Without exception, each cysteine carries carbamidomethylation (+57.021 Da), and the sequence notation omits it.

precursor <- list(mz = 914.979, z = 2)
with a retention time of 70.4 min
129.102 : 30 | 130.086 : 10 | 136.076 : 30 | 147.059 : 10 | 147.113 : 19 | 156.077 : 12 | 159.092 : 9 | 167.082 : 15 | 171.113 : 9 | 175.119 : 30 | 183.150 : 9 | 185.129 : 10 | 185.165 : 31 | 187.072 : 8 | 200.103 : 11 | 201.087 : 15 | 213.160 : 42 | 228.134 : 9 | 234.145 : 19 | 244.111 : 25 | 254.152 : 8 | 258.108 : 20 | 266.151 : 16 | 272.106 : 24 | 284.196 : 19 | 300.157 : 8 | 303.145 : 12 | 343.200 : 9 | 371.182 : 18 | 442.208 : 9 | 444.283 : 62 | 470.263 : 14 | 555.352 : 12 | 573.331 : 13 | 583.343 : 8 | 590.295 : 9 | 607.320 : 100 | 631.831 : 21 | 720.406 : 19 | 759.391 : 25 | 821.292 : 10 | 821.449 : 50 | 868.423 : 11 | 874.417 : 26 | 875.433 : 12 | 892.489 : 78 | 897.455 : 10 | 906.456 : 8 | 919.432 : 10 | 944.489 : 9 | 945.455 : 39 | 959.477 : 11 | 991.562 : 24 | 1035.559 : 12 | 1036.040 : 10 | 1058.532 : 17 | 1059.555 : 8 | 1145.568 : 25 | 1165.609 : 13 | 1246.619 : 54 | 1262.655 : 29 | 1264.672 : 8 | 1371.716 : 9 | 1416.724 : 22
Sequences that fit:
* VLAEGITSLADGEEPLSK 0.99
Modifications: none | Chemical formula: C79H133N19O30 | Share of listed intensity explained: 39% | Bond coverage: 13 of 17 | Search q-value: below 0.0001 | From protein: Delta-1-pyrroline-5-carboxylate synthase (P5CS, D7G5M6) | Order not fixed by the main ion series: V1-L2, G12-E14, P15-L16
Fragment matches: y1 = 147.113, y2 = 234.145, y4 = 444.283, y7 = 759.391, y8 = 874.417, y9 = 945.455, y10 = 1058.532, y11 = 1145.568, y12 = 1246.619, y14 = 1416.724, b2 = 213.160, b3 = 284.196, b5 = 470.263, b6 = 583.343, y1-H2O = 129.102, y1-NH3 = 130.086, a2 = 185.165, a6 = 555.352, internal AEG = 258.108, internal EGI = 300.157

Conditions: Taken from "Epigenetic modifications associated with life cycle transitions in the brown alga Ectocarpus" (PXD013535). Sampled organism(s): Ectocarpus siliculosus. Sample details: strain: Ec32; material: histones from isolated nuclei; extract: acid-extracted histones, SDS-PAGE gel band, protease digest. Digestion of the proteins employed trypsin. Peptides were fragmented with HCD and the spectra were recorded on Q Exactive HF-X.